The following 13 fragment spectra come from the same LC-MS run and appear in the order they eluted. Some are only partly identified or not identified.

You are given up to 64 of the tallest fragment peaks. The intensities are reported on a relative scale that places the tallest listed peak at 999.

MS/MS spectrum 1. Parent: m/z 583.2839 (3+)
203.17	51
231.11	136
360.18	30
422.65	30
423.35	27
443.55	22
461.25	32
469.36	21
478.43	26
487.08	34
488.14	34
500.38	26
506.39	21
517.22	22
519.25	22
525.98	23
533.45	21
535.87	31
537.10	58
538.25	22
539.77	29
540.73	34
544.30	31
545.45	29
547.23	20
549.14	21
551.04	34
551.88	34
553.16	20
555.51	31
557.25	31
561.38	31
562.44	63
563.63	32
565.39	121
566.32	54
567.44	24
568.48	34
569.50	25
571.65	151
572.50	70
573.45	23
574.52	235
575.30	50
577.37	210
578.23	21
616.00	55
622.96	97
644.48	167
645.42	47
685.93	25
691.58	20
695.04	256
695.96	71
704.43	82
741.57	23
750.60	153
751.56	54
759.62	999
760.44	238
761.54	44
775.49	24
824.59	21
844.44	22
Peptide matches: {"TEETGSAVEPSDEIKR": "99%"}
Theoretical neutral mass: 1746.8272 Da
Peptide ends: one end was not made by the enzyme
Fragment assignments:
231.11 → b(2)+
360.18 → b(3)+
461.25 → b(4)+
644.48 → y(12)++
695.04 → y(13)++
750.60 → y(14)-H2O++
759.62 → y(14)++
775.49 → b(8)+
844.44 → y(7)+

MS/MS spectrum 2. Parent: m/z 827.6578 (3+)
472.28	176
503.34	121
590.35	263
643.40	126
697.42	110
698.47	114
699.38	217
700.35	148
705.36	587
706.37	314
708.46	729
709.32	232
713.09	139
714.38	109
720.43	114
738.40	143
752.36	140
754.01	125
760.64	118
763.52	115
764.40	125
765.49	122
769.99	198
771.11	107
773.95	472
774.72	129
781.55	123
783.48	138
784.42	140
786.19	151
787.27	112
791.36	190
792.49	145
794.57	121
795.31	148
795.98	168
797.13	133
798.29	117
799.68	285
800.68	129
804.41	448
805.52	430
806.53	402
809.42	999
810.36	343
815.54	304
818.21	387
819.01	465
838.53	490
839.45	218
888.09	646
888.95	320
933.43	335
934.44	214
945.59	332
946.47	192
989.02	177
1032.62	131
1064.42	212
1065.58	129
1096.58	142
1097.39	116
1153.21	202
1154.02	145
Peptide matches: {"HDHEM(+15.99)EDC(+57.02)DTEMEVDSSQLR via the M+2 peak": "95%"}
Theoretical neutral mass: 2477.9370 Da
Fragment assignments:
503.34 → y(4)+
590.35 → y(5)+
699.38 → b(11)-H2O++
705.36 → y(6)+
706.37 → y(6)+ isotope
708.46 → b(11)++
773.95 → b(12)++
795.31 → b(6)+
804.41 → y(7)+
838.53 → b(13)++
888.09 → b(14)++
933.43 → y(8)+
934.44 → y(8)+ isotope
945.59 → b(15)++
989.02 → b(16)++
1032.62 → b(17)++
1064.42 → y(9)+
1065.58 → y(9)+ isotope
1096.58 → b(18)++

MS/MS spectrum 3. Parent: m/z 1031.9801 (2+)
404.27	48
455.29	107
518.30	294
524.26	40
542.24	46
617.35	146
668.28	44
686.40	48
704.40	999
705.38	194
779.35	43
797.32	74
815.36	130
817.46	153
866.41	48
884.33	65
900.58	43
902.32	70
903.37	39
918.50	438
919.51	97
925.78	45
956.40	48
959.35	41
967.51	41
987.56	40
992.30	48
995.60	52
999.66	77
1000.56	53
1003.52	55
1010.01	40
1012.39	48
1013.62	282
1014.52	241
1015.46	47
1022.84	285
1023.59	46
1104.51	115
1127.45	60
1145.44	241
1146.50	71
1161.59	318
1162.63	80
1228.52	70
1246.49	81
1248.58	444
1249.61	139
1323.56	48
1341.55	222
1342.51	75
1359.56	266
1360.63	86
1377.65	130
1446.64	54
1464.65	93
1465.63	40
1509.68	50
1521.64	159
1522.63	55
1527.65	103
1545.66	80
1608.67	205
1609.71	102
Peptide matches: {"PDLESGSESGADTISVNQTR": "99%"}
Theoretical neutral mass: 2061.9451 Da
Peptide ends: one end was not made by the enzyme
Fragment assignments:
404.27 → y(3)+
455.29 → b(4)+
518.30 → y(4)+
524.26 → b(5)-H2O+
542.24 → b(5)+
617.35 → y(5)+
668.28 → b(7)-H2O+
704.40 → y(6)+
705.38 → y(6)+ isotope
797.32 → b(8)-H2O+
815.36 → b(8)+
817.46 → y(7)+
884.33 → b(9)-H2O+
900.58 → y(8)-H2O+
902.32 → b(9)+
903.37 → b(9)+ isotope
918.50 → y(8)+
919.51 → y(8)+ isotope
959.35 → b(10)+
1012.39 → b(11)-H2O+
1022.84 → parent-H2O++
1104.51 → y(10)+
1127.45 → b(12)-H2O+
1145.44 → b(12)+
1146.50 → b(12)+ isotope
1161.59 → y(11)+
1162.63 → y(11)+ isotope
1228.52 → b(13)-H2O+
1246.49 → b(13)+
1248.58 → y(12)+
1249.61 → y(12)+ isotope
1341.55 → b(14)-H2O+
1342.51 → b(14)-H2O+ isotope
1359.56 → b(14)+
1377.65 → y(13)+
1464.65 → y(14)+
1465.63 → y(14)+ isotope
1521.64 → y(15)+
1522.63 → y(15)+ isotope
1527.65 → b(16)-H2O+
1545.66 → b(16)+
1608.67 → y(16)+
1609.71 → y(16)+ isotope

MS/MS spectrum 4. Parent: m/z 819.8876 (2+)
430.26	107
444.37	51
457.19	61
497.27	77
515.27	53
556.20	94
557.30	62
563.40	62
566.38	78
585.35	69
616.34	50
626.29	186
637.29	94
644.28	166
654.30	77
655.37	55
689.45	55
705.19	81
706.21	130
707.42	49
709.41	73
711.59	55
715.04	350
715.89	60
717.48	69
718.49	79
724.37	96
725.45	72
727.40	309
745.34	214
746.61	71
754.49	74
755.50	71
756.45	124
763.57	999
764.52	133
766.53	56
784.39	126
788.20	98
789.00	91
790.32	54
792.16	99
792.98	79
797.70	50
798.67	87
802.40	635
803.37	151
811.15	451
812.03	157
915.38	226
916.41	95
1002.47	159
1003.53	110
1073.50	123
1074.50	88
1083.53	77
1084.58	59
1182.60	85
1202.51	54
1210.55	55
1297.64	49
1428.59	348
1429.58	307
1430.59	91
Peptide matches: {"LPPEEASPYVVDHGE": "99%"}
Theoretical neutral mass: 1637.7573 Da
Peptide ends: one end was not made by the enzyme
Fragment assignments:
457.19 → y(4)+
556.20 → y(5)+
566.38 → b(5)+
637.29 → b(6)+
715.04 → y(13)++
724.37 → b(7)+
763.57 → y(14)++
811.15 → parent-H2O++
915.38 → y(8)+
916.41 → y(8)+ isotope
1002.47 → y(9)+
1003.53 → y(9)+ isotope
1073.50 → y(10)+
1074.50 → y(10)+ isotope
1083.53 → b(10)+
1084.58 → b(10)+ isotope
1182.60 → b(11)+
1202.51 → y(11)+
1297.64 → b(12)+
1428.59 → y(13)+
1429.58 → y(13)+ isotope

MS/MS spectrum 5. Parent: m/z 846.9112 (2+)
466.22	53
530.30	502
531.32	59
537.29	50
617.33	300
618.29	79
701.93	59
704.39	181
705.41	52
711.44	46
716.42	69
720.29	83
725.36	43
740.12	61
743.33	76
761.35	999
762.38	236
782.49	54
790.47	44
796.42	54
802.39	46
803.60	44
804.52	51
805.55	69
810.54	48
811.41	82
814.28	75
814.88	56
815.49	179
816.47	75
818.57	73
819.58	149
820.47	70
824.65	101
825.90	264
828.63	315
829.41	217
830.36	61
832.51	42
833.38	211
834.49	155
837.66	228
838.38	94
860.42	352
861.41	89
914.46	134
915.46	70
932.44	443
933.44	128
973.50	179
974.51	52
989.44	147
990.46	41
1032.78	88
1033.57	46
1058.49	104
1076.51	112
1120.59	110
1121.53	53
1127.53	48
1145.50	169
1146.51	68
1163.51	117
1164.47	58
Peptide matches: {"WEQEFLVGSSPGGSGR": "90%"}
Theoretical neutral mass: 1691.7903 Da
Peptide ends: one end was not made by the enzyme
Fragment assignments:
530.30 → y(6)+
531.32 → y(6)+ isotope
617.33 → y(7)+
618.29 → y(7)+ isotope
704.39 → y(8)+
705.41 → y(8)+ isotope
720.29 → b(5)+
743.33 → y(9)-H2O+
761.35 → y(9)+
762.38 → y(9)+ isotope
815.49 → b(6)-H2O+
833.38 → b(6)+
860.42 → y(10)+
861.41 → y(10)+ isotope
914.46 → b(7)-H2O+
932.44 → b(7)+
933.44 → b(7)+ isotope
973.50 → y(11)+
974.51 → y(11)+ isotope
989.44 → b(8)+
990.46 → b(8)+ isotope
1058.49 → b(9)-H2O+
1076.51 → b(9)+
1120.59 → y(12)+
1121.53 → y(12)+ isotope
1145.50 → b(10)-H2O+
1163.51 → b(10)+
1164.47 → b(10)+ isotope

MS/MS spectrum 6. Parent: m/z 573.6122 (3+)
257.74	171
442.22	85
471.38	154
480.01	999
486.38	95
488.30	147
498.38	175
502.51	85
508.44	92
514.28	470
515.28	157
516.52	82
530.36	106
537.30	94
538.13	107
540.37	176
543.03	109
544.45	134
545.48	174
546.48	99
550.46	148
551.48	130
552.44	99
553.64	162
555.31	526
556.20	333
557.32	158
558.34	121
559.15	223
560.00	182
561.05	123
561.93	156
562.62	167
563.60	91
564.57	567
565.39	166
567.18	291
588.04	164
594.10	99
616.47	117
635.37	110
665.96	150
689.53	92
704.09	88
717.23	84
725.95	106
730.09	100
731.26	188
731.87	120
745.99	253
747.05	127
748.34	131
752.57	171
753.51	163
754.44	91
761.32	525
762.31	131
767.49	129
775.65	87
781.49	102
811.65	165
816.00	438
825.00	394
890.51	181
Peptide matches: {"PC(+57.02)MVSADPLLHSYTK": "99%"}
Theoretical neutral mass: 1717.8168 Da
Peptide ends: one end was not made by the enzyme
Fragment assignments:
480.01 → y(8)++
486.38 → b(9)++
488.30 → b(4)+
498.38 → y(4)+
537.30 → y(9)++
543.03 → b(10)++
616.47 → y(11)++
635.37 → y(5)+
665.96 → y(12)++
748.34 → y(6)+
761.32 → b(7)+
762.31 → b(7)+ isotope
811.65 → y(14)++

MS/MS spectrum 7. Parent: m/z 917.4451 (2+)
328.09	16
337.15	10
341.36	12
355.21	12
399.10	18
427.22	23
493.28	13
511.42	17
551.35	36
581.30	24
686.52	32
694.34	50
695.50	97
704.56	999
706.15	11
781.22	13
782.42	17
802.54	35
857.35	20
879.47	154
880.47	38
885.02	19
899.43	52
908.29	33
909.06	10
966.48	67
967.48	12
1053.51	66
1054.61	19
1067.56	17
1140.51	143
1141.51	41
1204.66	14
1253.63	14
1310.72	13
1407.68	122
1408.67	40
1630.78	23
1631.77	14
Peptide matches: {"C(+39.99)SPVPGLSSSPSGSPLHGK": "75%", "anything else": "25%"}
Fragment assignments:
328.09 → b(3)+
427.22 → b(4)+
551.35 → y(5)+
581.30 → b(6)+
694.34 → b(7)+
695.50 → y(7)+ or y(15)-H2O++
704.56 → y(15)++
782.42 → y(8)+
802.54 → y(17)++
879.47 → y(9)+
880.47 → y(9)+ isotope
966.48 → y(10)+
967.48 → y(10)+ isotope
1053.51 → y(11)+
1054.61 → y(11)+ isotope
1140.51 → y(12)+
1141.51 → y(12)+ isotope
1407.68 → y(15)+
1408.67 → y(15)+ isotope
1630.78 → b(17)+
1631.77 → b(17)+ isotope

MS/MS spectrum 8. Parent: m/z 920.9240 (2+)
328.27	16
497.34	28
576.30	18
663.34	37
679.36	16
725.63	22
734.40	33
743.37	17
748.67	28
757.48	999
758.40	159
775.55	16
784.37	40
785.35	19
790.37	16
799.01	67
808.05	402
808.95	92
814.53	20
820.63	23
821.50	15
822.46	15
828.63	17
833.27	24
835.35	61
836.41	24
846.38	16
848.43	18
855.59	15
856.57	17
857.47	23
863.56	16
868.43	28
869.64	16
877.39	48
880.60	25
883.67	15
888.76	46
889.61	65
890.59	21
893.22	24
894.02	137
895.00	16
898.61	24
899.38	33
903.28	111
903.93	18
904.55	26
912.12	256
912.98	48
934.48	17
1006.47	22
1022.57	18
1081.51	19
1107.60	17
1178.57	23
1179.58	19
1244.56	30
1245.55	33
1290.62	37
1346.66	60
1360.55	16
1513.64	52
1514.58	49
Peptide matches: {"LLTPGDYM(+15.99)VTASAEGYH": "99%"}
Theoretical neutral mass: 1839.8349 Da
Peptide ends: one end was not made by the enzyme
Fragment assignments:
328.27 → b(3)+
576.30 → y(5)+
663.34 → y(6)+
734.40 → y(7)+
757.48 → y(14)++
799.01 → y(15)-H2O++
808.05 → y(15)++
835.35 → y(8)+
836.41 → y(8)+ isotope
912.12 → parent-H2O++
1006.47 → b(9)+
1107.60 → b(10)+
1178.57 → b(11)+
1179.58 → b(11)+ isotope
1244.56 → y(11)+
1513.64 → y(14)+
1514.58 → y(14)+ isotope

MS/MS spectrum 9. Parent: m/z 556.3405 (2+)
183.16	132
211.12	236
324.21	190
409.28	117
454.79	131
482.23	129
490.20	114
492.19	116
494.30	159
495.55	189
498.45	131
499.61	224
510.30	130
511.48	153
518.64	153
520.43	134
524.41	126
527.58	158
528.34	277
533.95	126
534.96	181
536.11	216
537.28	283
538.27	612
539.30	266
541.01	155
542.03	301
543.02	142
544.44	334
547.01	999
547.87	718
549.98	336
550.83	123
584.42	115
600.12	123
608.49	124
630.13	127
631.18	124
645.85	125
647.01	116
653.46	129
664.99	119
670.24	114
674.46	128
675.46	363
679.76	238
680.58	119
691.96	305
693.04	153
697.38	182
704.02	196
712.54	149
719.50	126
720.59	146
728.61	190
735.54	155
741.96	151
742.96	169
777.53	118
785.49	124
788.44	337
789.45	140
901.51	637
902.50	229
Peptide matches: {"PLLLTNAELK": "35%", "PIILIDGKDK": "30%", "anything else": "35%"}
Fragment assignments (top candidate):
183.16 → a(2)+
211.12 → b(2)+
324.21 → b(3)+
409.28 → a(4)+
538.27 → b(5)+
539.30 → b(5)+ isotope
547.01 → parent-H2O++
675.46 → y(6)+
788.44 → y(7)+
789.45 → y(7)+ isotope
901.51 → y(8)+
902.50 → y(8)+ isotope

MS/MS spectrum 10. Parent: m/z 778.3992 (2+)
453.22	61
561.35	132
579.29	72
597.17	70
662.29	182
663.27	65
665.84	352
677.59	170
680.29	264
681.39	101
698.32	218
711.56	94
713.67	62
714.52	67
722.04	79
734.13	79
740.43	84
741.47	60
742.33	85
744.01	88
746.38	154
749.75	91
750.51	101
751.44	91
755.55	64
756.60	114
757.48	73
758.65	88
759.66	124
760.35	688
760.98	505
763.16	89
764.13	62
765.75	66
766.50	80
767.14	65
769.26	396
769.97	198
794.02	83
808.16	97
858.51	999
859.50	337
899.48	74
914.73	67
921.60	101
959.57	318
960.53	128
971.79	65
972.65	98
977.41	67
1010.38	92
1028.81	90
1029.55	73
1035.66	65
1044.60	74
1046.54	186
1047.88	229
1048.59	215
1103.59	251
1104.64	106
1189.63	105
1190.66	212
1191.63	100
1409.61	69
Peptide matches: {"DSYSGSTPSITSLIK": "99%"}
Theoretical neutral mass: 1554.7777 Da
Peptide ends: one end was not made by the enzyme
Fragment assignments:
453.22 → b(4)+
561.35 → y(5)+
579.29 → b(6)-H2O+
597.17 → b(6)+
677.59 → y(13)++
680.29 → b(7)-H2O+
681.39 → b(7)-H2O+ isotope
698.32 → b(7)+
769.26 → parent-H2O++
858.51 → y(8)+
859.50 → y(8)+ isotope
959.57 → y(9)+
960.53 → y(9)+ isotope
977.41 → b(10)-H2O+
1029.55 → y(10)-NH3+
1046.54 → y(10)+
1103.59 → y(11)+
1104.64 → y(11)+ isotope
1190.66 → y(12)+
1191.63 → y(12)+ isotope
1409.61 → b(14)+

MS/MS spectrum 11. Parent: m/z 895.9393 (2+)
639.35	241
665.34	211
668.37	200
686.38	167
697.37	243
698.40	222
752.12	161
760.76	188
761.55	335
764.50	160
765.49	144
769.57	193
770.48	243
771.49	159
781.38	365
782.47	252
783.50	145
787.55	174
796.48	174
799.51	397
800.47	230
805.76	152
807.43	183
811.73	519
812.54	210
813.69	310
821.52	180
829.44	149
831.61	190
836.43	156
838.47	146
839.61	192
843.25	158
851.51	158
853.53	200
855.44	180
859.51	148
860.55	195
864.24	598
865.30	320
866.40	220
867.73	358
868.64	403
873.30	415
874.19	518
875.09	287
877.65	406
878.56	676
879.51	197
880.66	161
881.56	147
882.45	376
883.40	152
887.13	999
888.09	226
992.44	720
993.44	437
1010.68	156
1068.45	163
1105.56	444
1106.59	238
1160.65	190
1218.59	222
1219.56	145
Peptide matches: {"TPTC(+57.02)LLLTPEGAFHSF": "90%"}
Theoretical neutral mass: 1789.8709 Da
Peptide ends: one end was not made by the enzyme
Fragment assignments:
665.34 → y(6)+
668.37 → b(6)-H2O+
686.38 → b(6)+
781.38 → b(7)-H2O+
799.51 → b(7)+
800.47 → b(7)+ isotope
887.13 → parent-H2O++
992.44 → y(9)+
993.44 → y(9)+ isotope
1105.56 → y(10)+
1106.59 → y(10)+ isotope
1218.59 → y(11)+
1219.56 → y(11)+ isotope

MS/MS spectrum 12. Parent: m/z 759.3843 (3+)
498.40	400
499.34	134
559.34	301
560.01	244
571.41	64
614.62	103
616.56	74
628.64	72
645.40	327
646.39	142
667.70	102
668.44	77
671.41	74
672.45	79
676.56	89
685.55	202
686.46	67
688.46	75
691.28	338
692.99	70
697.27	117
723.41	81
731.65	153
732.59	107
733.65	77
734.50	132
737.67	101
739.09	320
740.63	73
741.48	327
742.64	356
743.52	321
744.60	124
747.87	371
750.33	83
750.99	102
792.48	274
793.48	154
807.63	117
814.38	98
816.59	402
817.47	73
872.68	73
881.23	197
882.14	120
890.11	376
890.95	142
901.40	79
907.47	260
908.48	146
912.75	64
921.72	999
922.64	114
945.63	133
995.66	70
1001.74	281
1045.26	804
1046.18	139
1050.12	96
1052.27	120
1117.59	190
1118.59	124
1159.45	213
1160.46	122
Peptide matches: {"HEFVETASSGNPLDFFPILR": "99%"}
Theoretical neutral mass: 2275.1273 Da
Peptide ends: one end was not made by the enzyme
Fragment assignments:
498.40 → y(4)+
499.34 → y(4)+ isotope
559.34 → y(9)++
571.41 → b(11)-H2O++
616.56 → y(10)++
628.64 → b(12)++
645.40 → y(5)+
646.39 → y(5)+ isotope
685.55 → b(13)++
688.46 → y(12)++
742.64 → b(14)++
792.48 → y(6)+
793.48 → y(6)+ isotope
814.38 → b(7)+
816.59 → b(15)++
890.11 → b(16)++
901.40 → b(8)+
907.47 → y(7)+
908.48 → y(7)+ isotope
1117.59 → y(9)+
1118.59 → y(9)+ isotope
1159.45 → b(11)+
1160.46 → b(11)+ isotope

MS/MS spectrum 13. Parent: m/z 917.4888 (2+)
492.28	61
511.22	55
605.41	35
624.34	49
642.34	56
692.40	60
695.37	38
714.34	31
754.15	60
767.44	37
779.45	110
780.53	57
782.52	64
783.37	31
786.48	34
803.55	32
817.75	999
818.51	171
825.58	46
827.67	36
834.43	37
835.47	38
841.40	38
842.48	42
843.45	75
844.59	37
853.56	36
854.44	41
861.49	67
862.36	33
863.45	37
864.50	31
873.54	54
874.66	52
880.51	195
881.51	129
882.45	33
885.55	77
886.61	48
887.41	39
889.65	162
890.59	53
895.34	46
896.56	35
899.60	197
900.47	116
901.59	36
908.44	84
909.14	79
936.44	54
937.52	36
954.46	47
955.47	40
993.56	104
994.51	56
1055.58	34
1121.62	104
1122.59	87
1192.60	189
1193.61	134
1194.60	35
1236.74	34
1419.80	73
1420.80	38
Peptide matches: {"EGDIGGIAQITSSLFLGR": "99%"}
Theoretical neutral mass: 1832.9632 Da
Peptide ends: one end was not made by the enzyme
Fragment assignments:
492.28 → y(4)+
511.22 → b(6)-H2O+
605.41 → y(5)+
624.34 → b(7)-H2O+
642.34 → b(7)+
692.40 → y(6)+
695.37 → b(8)-H2O+
779.45 → y(7)+
780.53 → y(7)+ isotope
841.40 → b(9)+
863.45 → y(8)-NH3+
880.51 → y(8)+
881.51 → y(8)+ isotope
908.44 → parent-H2O++
936.44 → b(10)-H2O+
954.46 → b(10)+
993.56 → y(9)+
994.51 → y(9)+ isotope
1055.58 → b(11)+
1121.62 → y(10)+
1122.59 → y(10)+ isotope
1192.60 → y(11)+
1193.61 → y(11)+ isotope
1419.80 → y(14)+
1420.80 → y(14)+ isotope

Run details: Acquired on Orbitrap Fusion ETD with CID. Expect fragment mass errors of up to 0.5 m/z. Material: synthetic peptides.